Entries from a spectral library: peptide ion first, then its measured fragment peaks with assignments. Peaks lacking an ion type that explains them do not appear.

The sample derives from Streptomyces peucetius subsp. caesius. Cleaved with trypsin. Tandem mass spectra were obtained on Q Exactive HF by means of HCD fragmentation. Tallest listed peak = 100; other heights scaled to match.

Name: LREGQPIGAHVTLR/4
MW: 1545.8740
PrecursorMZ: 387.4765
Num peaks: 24
110.07 75 H immonium
129.07 16 int. GA
158.09 22 y1-NH3
175.12 100 y1
183.15 81 int. PI-CO
211.14 20 int. PI
253.17 43 b2-NH3
266.13 34 int. GAH
270.19 19 b2
288.20 32 y2
313.19 54 y5(2+)
321.86 15 y9(3+)
365.19 22 int. GAHV
377.22 53 y7(2+)
389.21 71 b7-NH3(2+)
389.26 46 y3
456.26 30 b4
473.28 65 y9-H2O(2+)
482.29 18 y9(2+)
488.32 70 y4
556.32 23 a5
584.31 43 b5
625.37 35 y5
753.44 73 y7
Reliability: almost certain

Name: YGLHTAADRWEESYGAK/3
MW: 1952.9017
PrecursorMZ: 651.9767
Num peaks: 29
136.08 100 Y immonium
143.08 18 int. AA
147.11 75 y1
159.09 15 W immonium
173.09 11 int. TA
200.14 20 y2-H2O
201.12 12 y2-NH3
218.15 32 y2
221.09 47 b2
223.15 11 int. LH-CO
239.11 26 int. HT
244.13 11 int. TAA
251.15 21 int. LH
275.17 40 y3
308.17 15 int. GLH
438.24 14 y4
443.24 22 a4
471.23 12 b4
525.26 19 y5
540.92 24 y14(3+)
563.26 17 y9(2+)
597.62 11 y16(3+)
691.82 24 y12(2+)
742.35 86 y13(2+)
749.84 10 b13-H2O(2+)
758.85 11 b13(2+)
810.87 38 y14(2+)
1311.61 12 y11
1483.68 11 y13
Reliability: almost certain

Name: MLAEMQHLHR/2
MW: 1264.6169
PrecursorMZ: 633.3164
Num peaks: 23
104.05 31 M immonium
110.07 55 H immonium
112.09 18 R-NH3 immonium
157.11 9 y1-H2O
158.09 18 y1-NH3
175.12 100 y1
201.09 7 int. AE
217.14 88 a2
245.13 30 b2
312.18 26 y2
314.17 9 int. LAE
316.17 15 b3
425.26 18 y3
445.21 8 b4
466.73 7 y7-H2O(2+)
511.26 11 y8(2+)
562.32 23 y4
567.80 12 y9(2+)
690.38 20 y5
821.42 30 y6
950.45 17 y7
1021.50 48 y8
1134.59 7 y9
Reliability: almost certain